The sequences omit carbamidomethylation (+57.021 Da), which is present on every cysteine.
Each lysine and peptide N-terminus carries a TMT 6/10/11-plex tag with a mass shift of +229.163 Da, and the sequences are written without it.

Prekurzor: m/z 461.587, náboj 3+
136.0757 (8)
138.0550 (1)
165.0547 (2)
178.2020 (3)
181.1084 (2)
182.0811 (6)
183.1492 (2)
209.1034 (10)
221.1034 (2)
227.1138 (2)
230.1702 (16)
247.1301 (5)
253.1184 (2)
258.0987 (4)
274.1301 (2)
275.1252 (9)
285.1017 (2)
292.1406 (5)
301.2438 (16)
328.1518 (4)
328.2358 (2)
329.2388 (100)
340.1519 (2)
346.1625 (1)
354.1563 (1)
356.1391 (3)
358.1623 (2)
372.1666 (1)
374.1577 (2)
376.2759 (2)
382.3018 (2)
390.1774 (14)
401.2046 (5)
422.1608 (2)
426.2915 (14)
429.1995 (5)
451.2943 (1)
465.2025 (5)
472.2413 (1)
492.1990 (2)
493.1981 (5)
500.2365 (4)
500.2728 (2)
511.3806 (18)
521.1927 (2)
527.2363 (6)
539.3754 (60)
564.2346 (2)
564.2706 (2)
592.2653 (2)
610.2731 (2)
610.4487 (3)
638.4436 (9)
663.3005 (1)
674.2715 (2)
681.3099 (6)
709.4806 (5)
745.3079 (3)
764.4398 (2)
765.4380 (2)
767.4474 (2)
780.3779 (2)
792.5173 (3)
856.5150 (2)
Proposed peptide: VPLVAM(+15.99)HHAY
Probability: 99%
PTMs: oxidation on M6
Formula: C61[13C]4H100N15[15N]O15S
Calculated mass: 1381.7379 Da
Explained intensity: 81%
Neutral mass: 1381.739 Da
Residues whose order the peaks leave open: none
Fragment ions: 329.2388 = b1, 539.3754 = b3, 511.3806 = a3, 301.2438 = a1, 230.1702 = cleaved tag, 426.2915 = b2, 390.1774 = y3, 209.1034 = int HA, 638.4436 = b4, 275.1252 = int HH, 136.0757 = Imm-Y, 681.3099 = y6-CH4SO, 527.2363 = y4, 182.0811 = y1, 709.4806 = b5, 247.1301 = int HH-CO, 493.1981 = int AM(+15.99)HH, 792.5173 = b6-CH4SO, 356.1391 = int AM(+15.99)H, 745.3079 = y6, 610.4487 = a4, 780.3779 = y7-CH4SO, 856.5150 = b6, 181.1084 = int HA-CO, 422.1608 = int M(+15.99)HH, 285.1017 = int M(+15.99)H, 610.2731 = y5-CH4SO, 253.1184 = y2, 674.2715 = y5, 346.1625 = int HHA, 372.1666 = y3-H2O

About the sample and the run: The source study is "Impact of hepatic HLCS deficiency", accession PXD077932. The sample was obtained from Mus musculus. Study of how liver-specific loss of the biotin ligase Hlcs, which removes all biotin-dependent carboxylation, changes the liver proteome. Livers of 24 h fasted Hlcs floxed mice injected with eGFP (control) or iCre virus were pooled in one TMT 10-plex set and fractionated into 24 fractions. Conditions of this sample: run type: fraction series; material: liver; genotype: Hlcs floxed; time: 24 h fasted; tmt mix: eGFP-injected control and iCre-injected Hlcs liver knockout; fraction: 7. The protein sample was treated with trypsin for digestion. Instrument used: Orbitrap Fusion Lumos. Fragmentation used: HCD.